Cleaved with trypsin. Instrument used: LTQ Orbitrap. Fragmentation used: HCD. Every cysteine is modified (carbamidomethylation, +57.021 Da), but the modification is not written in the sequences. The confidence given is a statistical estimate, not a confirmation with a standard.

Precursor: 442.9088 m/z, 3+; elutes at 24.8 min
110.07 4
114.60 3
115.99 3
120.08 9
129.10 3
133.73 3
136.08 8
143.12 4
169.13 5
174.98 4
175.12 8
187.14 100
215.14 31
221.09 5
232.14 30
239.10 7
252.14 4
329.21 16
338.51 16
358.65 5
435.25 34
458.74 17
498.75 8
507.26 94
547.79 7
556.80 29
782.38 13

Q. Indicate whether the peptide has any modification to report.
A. None to report.

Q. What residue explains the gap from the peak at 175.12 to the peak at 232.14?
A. They sit 57.02 apart, and that matches glycine (G) (residue mass 57.02).

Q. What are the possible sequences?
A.
#1 TIVPGGLADRDGR (99%)

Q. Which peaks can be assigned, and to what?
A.
175.12	y1
187.14	a2
215.14	b2
232.14	y2
252.14	y4++
338.51	y10+++
458.74	y9++
498.75	y10-NH3++
507.26	y10++
547.79	y11-H2O++
556.80	y11++